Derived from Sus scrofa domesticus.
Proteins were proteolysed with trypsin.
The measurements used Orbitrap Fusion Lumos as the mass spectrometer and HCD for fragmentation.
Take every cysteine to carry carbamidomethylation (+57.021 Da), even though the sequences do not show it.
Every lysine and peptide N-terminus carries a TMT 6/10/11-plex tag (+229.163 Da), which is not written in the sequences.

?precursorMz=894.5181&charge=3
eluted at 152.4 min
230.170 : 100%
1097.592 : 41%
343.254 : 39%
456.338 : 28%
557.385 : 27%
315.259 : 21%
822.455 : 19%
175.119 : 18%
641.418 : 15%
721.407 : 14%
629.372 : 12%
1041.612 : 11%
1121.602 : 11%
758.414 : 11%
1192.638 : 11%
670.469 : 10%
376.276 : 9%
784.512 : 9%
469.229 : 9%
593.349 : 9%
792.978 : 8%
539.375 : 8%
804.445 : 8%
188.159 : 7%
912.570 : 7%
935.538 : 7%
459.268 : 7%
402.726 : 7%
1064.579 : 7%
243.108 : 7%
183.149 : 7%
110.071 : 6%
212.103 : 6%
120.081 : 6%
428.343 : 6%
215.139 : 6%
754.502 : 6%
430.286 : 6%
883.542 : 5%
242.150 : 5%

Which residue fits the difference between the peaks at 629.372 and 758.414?
The spacing of 129.042 matches glutamate (E), whose residue mass is 129.043.

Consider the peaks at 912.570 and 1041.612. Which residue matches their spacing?
Gap: 129.042 | Match: glutamate (E) | Residue mass: 129.043

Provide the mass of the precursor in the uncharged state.
M = (m/z − 1.00728) × 3 = 2680.532 Da.

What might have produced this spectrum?
- LITINQEWKPIEELQNVR, very strong, 99%

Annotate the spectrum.
y1+	175.12
internal IT	215.14
cleaved tag	230.17
internal LQ	242.15
internal NQ	243.11
a1+	315.26
b1+	343.25
a2+	428.34
b2+	456.34
internal PIEE	469.23
b3-H2O+	539.38
b3+	557.39
y5+	629.37
b4+	670.47
y6+	758.41
b5+	784.51
b9++	792.98
b6+	912.57
b7+	1041.61
y9+	1097.59